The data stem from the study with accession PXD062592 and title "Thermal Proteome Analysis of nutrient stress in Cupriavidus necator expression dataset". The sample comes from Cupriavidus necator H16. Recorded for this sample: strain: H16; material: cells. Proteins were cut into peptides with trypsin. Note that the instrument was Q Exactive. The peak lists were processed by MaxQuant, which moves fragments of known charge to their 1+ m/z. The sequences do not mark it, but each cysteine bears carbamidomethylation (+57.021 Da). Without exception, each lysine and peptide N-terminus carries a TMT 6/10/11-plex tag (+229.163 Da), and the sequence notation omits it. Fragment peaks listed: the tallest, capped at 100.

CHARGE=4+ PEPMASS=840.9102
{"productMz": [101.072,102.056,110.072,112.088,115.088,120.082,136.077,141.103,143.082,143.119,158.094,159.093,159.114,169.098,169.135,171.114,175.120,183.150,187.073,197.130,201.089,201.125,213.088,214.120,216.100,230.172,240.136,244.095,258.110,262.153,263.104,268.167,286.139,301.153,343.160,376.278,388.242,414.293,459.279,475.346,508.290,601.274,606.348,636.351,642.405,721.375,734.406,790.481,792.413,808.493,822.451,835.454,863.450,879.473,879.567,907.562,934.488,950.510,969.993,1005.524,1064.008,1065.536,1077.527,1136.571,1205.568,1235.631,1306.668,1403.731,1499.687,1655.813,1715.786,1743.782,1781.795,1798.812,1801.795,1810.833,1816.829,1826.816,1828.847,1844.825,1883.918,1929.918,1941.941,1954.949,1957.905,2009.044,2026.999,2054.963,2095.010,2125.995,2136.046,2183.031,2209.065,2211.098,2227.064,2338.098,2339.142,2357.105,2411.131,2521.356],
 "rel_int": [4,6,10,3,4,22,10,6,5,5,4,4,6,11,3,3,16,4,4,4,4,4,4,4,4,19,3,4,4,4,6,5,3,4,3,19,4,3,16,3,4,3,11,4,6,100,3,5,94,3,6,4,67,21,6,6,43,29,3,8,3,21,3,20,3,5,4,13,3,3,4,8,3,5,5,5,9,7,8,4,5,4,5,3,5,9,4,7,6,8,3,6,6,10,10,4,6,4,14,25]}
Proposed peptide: GTAFDAAAAEGGSAAVETLPAVADAGVSQFVSR plus a calcium ion in place of two protons (+37.947 Da), site not determined (probable, 90%)
From protein: Electron transfer flavoprotein subunit alpha (fixB, Q0KDF9)
Location: 149-181
Precursor neutral mass: 3359.612 Da
Annotation: 721.375 b5; 792.413 b6; 863.450 b7; 934.488 b8; 950.510 y9; 120.082 imm. F; 1065.536 y10; 879.473 y8; 1136.571 y11; 230.172 tag ion; 175.120 y1; 459.279 b3; 2411.131 b24; 1403.731 y14; 606.348 b4; 169.098 PA internal; 2227.064 y23; 1816.829 a18; 1743.782 b17; 2125.995 b21; 1005.524 b9; 2054.963 b20; 1826.816 b18-H2O; 141.103 PA-CO internal; 2209.065 y23-H2O; 822.451 y7; 2095.010 y21-H2O; 263.104 FD internal; 102.056 imm. E; 268.167 PAV internal; 143.082 AA internal; 143.119 AV-CO internal; 1957.905 b19; 1883.918 y18; 187.073 DA internal; 201.089 AE internal; 1844.825 b18; 1715.786 a17; 1929.918 a19; 835.454 a7; 244.095 EGG internal; 158.094 y1-NH3; 388.242 b2; 636.351 y5; 2338.098 y24-H2O; 508.290 y4; 115.088 AA-CO internal; 216.100 SQ internal; 214.120 AAA internal; 101.072 imm. Q; 258.110 DAA internal; 262.153 y2; 171.114 AV internal; 1954.949 y19; 286.139 VAD internal; 343.160 AAAE internal; 1205.568 y25-NH3²⁺; 112.088 imm. R-NH3